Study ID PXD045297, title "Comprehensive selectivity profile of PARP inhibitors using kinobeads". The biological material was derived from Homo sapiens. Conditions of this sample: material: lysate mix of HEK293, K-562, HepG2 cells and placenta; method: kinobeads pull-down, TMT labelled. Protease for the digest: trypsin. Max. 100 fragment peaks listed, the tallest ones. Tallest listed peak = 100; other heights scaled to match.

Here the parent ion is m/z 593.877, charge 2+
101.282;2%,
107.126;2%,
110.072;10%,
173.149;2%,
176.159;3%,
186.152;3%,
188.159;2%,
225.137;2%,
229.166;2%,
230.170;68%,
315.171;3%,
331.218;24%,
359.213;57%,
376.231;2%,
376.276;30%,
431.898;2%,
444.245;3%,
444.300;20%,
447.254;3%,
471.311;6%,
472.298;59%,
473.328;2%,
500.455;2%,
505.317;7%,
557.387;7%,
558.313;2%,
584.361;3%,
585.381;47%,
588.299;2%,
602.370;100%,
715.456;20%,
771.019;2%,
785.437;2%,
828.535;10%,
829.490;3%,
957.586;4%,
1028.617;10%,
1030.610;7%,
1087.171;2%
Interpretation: [TMT6plex]-ELIATVRR (confidence 0.60)
Measured neutral mass: 1185.739 Da
Peak annotations: 230.170 (tag ion) | 331.218 (y2) | 359.213 (b1) | 444.300 (a2) | 472.298 (b2) | 557.387 (a3) | 584.361 (y5-H2O) | 585.381 (b3) | 602.370 (y5) | 715.456 (y6) | 828.535 (y7)